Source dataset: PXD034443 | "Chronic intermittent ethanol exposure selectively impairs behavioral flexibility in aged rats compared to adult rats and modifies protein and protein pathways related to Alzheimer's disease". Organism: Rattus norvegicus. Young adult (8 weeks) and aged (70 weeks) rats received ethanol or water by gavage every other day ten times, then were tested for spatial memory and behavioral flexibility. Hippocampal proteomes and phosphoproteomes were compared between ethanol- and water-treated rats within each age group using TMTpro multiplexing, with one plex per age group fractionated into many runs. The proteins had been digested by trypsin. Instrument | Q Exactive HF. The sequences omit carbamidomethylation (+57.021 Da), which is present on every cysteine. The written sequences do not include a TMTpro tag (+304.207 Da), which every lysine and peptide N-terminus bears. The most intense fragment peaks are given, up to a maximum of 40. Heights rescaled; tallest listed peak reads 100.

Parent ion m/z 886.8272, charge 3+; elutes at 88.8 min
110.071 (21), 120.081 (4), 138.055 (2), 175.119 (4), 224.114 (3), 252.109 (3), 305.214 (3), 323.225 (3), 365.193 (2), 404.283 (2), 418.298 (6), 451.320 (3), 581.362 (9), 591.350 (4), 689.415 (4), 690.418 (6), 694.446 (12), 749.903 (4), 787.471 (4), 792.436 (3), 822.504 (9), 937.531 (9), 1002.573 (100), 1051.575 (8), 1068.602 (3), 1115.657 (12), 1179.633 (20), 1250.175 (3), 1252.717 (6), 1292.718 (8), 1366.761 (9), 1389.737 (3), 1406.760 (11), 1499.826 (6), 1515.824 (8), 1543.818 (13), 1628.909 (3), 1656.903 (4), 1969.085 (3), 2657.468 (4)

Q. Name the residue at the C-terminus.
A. R = arginine.

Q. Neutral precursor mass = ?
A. The value is 2657.460 Da, the product of (m/z − 1.00728) and 3.

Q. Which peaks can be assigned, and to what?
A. y1 = 175.119, y7 = 792.436, y9 = 1002.573, y10 = 1115.657, y11 = 1252.717, y12 = 1366.761, b1 = 418.298, b2 = 581.362, b3 = 694.446, b4 = 822.504, b5 = 937.531, b6 = 1051.575, b7 = 1179.633, b8 = 1292.718, b9 = 1406.760, b10 = 1543.818, b11 = 1656.903, b9-NH3 = 1389.737, a10 = 1515.824, a11 = 1628.909, internal NH-CO = 224.114, internal NH = 252.109, internal INH = 365.193, Imm-H = 110.071, Imm-F = 120.081, intact tag = 305.214

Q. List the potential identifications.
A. {"LYLQDNQINHIPLTAFANLR": 0.99}